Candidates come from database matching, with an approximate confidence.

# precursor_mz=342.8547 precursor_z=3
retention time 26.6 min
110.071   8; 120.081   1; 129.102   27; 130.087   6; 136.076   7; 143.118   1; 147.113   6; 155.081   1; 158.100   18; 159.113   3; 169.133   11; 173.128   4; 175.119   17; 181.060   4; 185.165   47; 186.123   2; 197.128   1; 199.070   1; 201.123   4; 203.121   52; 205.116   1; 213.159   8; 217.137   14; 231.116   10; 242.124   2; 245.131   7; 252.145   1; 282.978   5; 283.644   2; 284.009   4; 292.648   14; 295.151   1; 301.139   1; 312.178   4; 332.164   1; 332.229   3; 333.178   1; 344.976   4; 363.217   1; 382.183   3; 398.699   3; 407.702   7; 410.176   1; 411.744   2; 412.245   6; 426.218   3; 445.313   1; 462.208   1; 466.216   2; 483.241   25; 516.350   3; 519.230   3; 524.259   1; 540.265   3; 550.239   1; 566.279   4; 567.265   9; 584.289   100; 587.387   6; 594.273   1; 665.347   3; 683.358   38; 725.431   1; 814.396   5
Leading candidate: VIMVTGNHR (99%)
PTMs: none | Calculated monoisotopic mass: 1025.5440 Da | Error: -1.7 ppm | Intensity explained: 73% | Backbone bonds with an ion: 7 of 8 | Order not fixed by the main ion series: V1-I2
Explained peaks: 110.071 immonium H; 173.128 internal VT-CO; 175.119 y_1; 185.165 a_2; 201.123 internal VT; 203.121 internal MV-CO; 213.159 b_2; 217.137 internal IM-CO; 231.116 internal MV; 242.124 y_4^2; 245.131 internal IM; 283.644 y_5-H2O^2; 292.648 y_5^2; 295.151 y_2-NH3; 312.178 y_2; 332.164 internal MVT; 333.178 y_6-H2O^2; 398.699 y_7-H2O^2; 407.702 y_7^2; 410.176 internal TGNH; 426.218 y_3; 466.216 y_4-NH3; 483.241 y_4; 566.279 y_5-H2O; 567.265 y_5-NH3; 584.289 y_5; 665.347 y_6-H2O; 683.358 y_6; 814.396 y_7

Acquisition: Organism(s): Homo sapiens. The fragments were produced by HCD.